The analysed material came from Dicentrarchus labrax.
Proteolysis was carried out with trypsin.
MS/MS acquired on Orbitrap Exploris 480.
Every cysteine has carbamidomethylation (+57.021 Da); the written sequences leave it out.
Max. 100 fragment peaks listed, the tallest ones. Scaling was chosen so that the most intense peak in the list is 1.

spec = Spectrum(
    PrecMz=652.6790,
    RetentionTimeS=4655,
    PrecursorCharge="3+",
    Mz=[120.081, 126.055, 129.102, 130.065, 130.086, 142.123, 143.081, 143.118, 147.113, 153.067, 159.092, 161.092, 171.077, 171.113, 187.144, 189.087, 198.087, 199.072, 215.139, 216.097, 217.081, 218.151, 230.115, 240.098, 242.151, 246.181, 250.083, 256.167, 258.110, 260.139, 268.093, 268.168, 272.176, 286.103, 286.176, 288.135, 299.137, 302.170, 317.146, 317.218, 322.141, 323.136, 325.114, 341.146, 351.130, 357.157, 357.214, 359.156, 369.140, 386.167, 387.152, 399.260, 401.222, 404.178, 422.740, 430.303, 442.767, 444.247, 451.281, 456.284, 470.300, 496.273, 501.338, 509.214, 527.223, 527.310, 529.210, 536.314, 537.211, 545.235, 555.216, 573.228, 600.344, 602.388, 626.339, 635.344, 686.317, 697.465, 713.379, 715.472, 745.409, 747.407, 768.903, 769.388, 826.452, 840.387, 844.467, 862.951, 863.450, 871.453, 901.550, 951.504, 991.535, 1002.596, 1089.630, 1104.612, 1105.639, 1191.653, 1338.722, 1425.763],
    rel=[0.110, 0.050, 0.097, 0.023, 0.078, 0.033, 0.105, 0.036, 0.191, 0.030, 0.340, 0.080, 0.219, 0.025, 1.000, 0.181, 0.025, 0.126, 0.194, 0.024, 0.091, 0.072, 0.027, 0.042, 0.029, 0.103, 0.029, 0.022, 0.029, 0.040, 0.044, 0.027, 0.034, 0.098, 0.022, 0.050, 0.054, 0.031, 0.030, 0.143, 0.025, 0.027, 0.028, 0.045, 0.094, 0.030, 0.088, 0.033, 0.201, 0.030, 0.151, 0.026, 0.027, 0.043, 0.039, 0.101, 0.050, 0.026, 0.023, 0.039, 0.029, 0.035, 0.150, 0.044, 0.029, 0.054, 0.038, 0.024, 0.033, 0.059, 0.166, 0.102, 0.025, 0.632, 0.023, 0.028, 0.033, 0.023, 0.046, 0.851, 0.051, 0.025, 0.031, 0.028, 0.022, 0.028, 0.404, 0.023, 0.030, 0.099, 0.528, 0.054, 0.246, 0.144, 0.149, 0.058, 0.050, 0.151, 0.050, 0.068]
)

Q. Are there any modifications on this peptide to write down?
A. No, there is none to report.

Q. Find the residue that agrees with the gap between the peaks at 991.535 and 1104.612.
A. That is a gap of 113.077, so it matches leucine or isoleucine (L/I) (residue mass 113.084).

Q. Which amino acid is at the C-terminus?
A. That is lysine (K).

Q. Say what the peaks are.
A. 120.081 -> immonium F | 129.102 -> y1-H2O | 130.086 -> y1-NH3 | 147.113 -> y1 | 187.144 -> a2 | 215.139 -> b2 | 218.151 -> y2 | 299.137 -> internal STQ-H2O | 302.170 -> b3 | 317.146 -> internal STQ | 322.141 -> internal SFS | 404.178 -> internal STQS | 422.740 -> y7^2 | 444.247 -> y4 | 496.273 -> y8^2 | 600.344 -> y5 | 713.379 -> y12^2 | 747.407 -> y6 | 768.903 -> y13-NH3^2 | 826.452 -> y7-H2O | 844.467 -> y7 | 862.951 -> y15-NH3^2 | 863.450 -> y15-NH3^2 13C | 871.453 -> y15^2 | 991.535 -> y8 | 1104.612 -> y9 | 1191.653 -> y10 | 1338.722 -> y11 | 1425.763 -> y12

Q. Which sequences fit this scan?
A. TISTQSFSIFPFRPEAK
Confidence: near certain, 99%
Also possible: -
Probable co-eluting peptide: ESSTWLTALAVK/2 at m/z 653.36, with 217.081 -> b2 | 246.181 -> y2 | 317.218 -> y3 | 430.303 -> y4 | 501.338 -> y5 | 602.388 -> y6 | 715.472 -> y7 | 901.550 -> y8 | 1002.596 -> y9 | 1089.630 -> y10